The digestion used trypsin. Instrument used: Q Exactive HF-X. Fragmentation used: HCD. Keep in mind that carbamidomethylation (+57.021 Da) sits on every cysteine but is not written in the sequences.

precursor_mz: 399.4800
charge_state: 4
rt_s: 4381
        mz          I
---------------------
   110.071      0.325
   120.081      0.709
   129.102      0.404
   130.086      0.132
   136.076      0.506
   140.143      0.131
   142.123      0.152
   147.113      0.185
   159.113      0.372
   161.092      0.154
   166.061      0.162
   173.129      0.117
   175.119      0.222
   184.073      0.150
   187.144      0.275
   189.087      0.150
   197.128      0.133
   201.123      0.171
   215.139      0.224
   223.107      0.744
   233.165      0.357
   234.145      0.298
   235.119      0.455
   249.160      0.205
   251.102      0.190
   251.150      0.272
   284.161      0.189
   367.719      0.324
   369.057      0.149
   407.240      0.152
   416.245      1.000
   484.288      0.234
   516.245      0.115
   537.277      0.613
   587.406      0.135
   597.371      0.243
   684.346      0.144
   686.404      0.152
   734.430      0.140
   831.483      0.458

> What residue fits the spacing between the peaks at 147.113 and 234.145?
Observed difference: 87.032. Matching residue: serine (S). Residue mass: 87.032.

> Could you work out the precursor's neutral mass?
By the relation M = (m/z − 1.00728) × 4, M is 1593.891 Da.

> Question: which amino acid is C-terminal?
The residue is lysine (K).

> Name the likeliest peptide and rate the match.
ITSYLSVPHIHLSK - high

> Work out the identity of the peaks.
147.113 = y1, 234.145 = y2, 484.288 = y4, 597.371 = y5, 734.430 = y6, 367.719 = y6^2, 831.483 = y7, 416.245 = y7^2, 215.139 = b2, 129.102 = y1-H2O, 130.086 = y1-NH3, 407.240 = y7-H2O^2, 197.128 = b2-H2O, 284.161 = b3-H2O, 187.144 = a2, 161.092 = internal TS-CO, 173.129 = internal LS-CO, 189.087 = internal TS, 201.123 = internal LS, 223.107 = internal SY-CO, 235.119 = internal PH, 251.102 = internal SY, 251.150 = internal HI, 110.071 = immonium H, 136.076 = immonium Y

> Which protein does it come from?
Aldo/keto reductase family proteins (A0A0F7SX22), residues 247 to 260.